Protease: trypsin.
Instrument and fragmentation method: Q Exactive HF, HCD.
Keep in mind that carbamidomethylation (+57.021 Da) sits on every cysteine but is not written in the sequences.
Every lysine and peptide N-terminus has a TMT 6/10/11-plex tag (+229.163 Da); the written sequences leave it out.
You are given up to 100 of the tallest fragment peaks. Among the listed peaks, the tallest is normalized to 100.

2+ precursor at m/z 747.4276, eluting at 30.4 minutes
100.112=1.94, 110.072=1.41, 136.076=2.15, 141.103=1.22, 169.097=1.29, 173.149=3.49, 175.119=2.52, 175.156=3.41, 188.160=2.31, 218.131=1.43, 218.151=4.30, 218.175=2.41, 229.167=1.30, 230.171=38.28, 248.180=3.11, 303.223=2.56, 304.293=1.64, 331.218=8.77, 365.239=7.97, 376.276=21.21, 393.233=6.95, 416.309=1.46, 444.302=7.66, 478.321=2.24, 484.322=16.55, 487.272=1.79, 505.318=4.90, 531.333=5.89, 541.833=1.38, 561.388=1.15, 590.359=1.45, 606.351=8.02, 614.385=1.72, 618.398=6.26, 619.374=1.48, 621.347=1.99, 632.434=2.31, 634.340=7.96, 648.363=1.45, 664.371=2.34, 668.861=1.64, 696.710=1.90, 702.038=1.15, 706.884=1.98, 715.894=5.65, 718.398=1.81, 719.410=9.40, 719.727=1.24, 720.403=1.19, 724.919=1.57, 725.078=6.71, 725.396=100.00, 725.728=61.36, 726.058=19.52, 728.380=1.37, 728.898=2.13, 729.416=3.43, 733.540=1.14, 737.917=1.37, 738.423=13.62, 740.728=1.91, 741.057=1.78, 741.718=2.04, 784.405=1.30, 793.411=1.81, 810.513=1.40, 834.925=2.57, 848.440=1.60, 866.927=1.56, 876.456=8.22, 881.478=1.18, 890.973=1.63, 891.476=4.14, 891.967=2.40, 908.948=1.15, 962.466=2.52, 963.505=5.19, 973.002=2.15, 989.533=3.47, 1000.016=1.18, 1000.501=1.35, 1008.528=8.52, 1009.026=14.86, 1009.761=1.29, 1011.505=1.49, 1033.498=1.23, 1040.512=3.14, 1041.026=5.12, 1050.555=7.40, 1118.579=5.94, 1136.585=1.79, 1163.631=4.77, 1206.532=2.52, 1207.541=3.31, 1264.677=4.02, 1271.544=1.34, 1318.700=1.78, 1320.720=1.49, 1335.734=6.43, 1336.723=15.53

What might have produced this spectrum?
TLSSEELEK
Confidence: almost certain, 99%

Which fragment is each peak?
- y1, 376.28
- y2, 505.32
- y3, 618.40
- y7, 1050.56
- y8, 1163.63
- b1, 331.22
- b2, 444.30
- b3, 531.33
- b6, 876.46
- b7, 989.53
- b8, 1118.58
- a1, 303.22
- a2, 416.31
- p-H2O++, 738.42
- whole tag, 230.17

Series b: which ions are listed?
b1, b2, b3, b6, b7 and b8.